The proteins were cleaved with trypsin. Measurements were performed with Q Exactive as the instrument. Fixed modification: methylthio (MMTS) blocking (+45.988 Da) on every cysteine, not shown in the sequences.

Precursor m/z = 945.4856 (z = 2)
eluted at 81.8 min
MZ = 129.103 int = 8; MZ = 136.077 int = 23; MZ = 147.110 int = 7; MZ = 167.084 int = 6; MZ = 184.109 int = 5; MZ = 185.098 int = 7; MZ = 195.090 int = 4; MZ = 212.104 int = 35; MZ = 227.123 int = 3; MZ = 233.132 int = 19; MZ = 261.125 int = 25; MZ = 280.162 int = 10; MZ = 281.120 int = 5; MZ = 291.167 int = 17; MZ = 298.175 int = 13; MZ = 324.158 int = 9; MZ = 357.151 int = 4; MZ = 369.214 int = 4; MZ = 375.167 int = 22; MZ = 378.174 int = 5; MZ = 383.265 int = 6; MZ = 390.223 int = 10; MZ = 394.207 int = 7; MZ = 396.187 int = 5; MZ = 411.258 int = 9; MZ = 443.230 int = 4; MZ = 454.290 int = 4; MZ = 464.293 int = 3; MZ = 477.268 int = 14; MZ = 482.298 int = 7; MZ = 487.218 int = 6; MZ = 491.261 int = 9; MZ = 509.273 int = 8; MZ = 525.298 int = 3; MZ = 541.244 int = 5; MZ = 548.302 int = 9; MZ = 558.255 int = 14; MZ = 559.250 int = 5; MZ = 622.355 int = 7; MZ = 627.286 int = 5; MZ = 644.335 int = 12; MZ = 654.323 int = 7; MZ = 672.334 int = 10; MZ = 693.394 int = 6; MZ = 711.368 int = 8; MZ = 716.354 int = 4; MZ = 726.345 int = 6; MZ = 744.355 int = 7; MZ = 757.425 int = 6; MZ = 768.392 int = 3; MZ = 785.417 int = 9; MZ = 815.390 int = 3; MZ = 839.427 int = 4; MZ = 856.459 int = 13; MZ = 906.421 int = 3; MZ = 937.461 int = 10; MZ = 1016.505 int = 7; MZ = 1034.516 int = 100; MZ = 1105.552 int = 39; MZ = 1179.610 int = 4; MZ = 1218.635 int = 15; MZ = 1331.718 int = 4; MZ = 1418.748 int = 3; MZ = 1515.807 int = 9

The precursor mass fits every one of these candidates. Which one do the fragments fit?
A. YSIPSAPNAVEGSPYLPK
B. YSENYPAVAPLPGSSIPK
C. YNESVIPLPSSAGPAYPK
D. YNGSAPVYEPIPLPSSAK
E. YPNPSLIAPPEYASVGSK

Answer: E (YPNPSLIAPPEYASVGSK). Matched b and y fragment ions: 2 for A, 1 for B, 1 for C, 1 for D and 19 for E.

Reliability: 99%
Matched peaks:
129.103,y1-H2O
136.077,immonium Y
147.110,y1
184.109,int. PN-CO
212.104,int. PN
233.132,a2
261.125,b2
291.167,y3
298.175,int. PSL
324.158,int. PPE
357.151,b3-H2O
375.167,b3
396.187,int. PNPS
411.258,int. PSLI
477.268,y5
482.298,int. PSLIA
487.218,int. PPEY
509.273,int. PNPSL
541.244,b5-H2O
548.302,y6
558.255,int. PPEYA
559.250,b5
622.355,int. PNPSLI
654.323,b6-H2O
672.334,b6
711.368,y7
757.425,a7
768.392,b7-NH3
785.417,b7
839.427,b8-NH3
856.459,b8
937.461,y9
1016.505,y10-H2O
1034.516,y10
1105.552,y11
1179.610,b11
1218.635,y12
1331.718,y13
1418.748,y14
1515.807,y15